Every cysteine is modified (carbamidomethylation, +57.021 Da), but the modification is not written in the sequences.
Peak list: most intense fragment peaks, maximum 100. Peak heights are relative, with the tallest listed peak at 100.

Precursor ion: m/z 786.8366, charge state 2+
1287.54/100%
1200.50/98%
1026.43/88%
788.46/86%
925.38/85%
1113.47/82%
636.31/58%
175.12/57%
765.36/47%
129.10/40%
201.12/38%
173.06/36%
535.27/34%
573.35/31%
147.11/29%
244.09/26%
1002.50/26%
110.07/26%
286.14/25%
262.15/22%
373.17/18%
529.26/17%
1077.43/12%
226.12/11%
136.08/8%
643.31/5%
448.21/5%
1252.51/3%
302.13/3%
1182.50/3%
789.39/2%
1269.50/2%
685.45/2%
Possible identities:
1. GDISSSTCETCISR (confident, 99%)
Molecular formula: C59H101N19O27S2
Mass error: +2.0 ppm
Matched intensity: 70%
Cleavages seen: 11 of 13
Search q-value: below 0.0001
Residues whose order the peaks leave open: G1-D2, C11-I12
Fragment ions: y11 = 1287.54; y10 = 1200.50; y8 = 1026.43; y7 = 925.38; y9 = 1113.47; y5 = 636.31; y1 = 175.12; y6 = 765.36; internal-IS = 201.12; b2 = 173.06; y4 = 535.27; b3 = 286.14; y2 = 262.15; b4 = 373.17

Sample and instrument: Sample from Arabidopsis thaliana. Sample details: strain: Col-0; material: roots; treatment: naphthyl acetic acid; dose: 5 µM; time: 3 days after treatment (17 days growth); medium: 0.3x Murashige and Skoog, 1% sucrose, liquid; extract: anti-GFP co-immunoprecipitation of crosslinked microsomes. Digestion protease: trypsin. The spectra were recorded on Q Exactive.